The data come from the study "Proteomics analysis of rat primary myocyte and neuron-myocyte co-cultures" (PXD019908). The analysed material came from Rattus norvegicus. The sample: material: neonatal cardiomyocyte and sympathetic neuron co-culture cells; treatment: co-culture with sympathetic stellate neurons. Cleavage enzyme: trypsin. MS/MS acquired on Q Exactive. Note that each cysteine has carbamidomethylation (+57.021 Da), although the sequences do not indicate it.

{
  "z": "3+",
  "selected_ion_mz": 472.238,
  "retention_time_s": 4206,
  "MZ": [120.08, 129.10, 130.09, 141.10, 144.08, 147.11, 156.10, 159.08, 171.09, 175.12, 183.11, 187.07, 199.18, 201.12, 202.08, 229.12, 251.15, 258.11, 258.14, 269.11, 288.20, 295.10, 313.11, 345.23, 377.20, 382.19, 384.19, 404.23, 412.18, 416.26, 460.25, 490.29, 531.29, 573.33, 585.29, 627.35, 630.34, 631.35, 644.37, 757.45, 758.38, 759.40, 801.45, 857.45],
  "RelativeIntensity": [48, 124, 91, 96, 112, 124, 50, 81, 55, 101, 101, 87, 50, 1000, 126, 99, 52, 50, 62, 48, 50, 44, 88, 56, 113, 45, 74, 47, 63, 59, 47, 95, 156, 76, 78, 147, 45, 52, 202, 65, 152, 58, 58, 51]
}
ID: DLQSNVMHLTEK
ID confidence: 99%
Modifications: none
Backbone bonds with an ion: 7 of 11
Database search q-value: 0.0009
Protein's organism: Rattus norvegicus
Observed mass: 1413.692 Da
Ion assignments: {"y1-H2O": 129.10, "y1-NH3": 130.09, "y1": 147.11, "a2": 201.12, "internal-SN": 202.08, "b2": 229.12, "y2-H2O": 258.14, "internal-MH": 269.11, "y3": 377.20, "internal-MHL": 382.19, "y4": 490.29, "y10-NH3^2+": 585.29, "y5": 627.35, "y6": 758.38, "y7": 857.45}